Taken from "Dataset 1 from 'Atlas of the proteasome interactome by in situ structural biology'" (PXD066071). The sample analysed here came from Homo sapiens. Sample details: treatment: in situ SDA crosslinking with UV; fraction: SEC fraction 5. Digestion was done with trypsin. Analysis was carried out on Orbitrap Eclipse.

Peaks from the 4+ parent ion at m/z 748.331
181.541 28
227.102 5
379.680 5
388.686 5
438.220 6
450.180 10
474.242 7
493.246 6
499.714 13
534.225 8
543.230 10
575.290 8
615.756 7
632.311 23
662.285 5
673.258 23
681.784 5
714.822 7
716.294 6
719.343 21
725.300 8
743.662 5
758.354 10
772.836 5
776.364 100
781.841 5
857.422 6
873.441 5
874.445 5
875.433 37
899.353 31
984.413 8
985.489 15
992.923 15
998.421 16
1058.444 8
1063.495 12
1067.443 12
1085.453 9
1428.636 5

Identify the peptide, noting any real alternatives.
FSHDADPEVSYNSIFAM(ox)GMVGSGTNNAR (98%)

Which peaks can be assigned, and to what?
474.242 = y4, 575.290 = y5 +T, 632.311 = y6 +G, 719.343 = y7 +S, 776.364 = y8 +G, 388.686 = y8^2, 875.433 = y9 +V, 438.220 = y9^2, 1063.495 = y11 +GM, 1428.636 = y14 +FAM(ox), 714.822 = y14^2, 673.258 = b6, 899.353 = b8 +PE, 450.180 = b8^2, 998.421 = b9 +V, 499.714 = b9^2, 1085.453 = b10 +S, 543.230 = b10^2, 681.784 = b12^2 +YN, 725.300 = b13^2 +S, 781.841 = b14^2 +I, 992.923 = b18^2, 1058.444 = b19^2 +M, 758.354 = y8-H2O, 379.680 = y8-H2O^2, 857.422 = y9-H2O, 1067.443 = b10-H2O, 534.225 = b10-H2O^2, 615.756 = b11-H2O^2, 716.294 = b13-H2O^2, 772.836 = b14-H2O^2, 984.413 = b18-NH3^2, 227.102 = int(PE)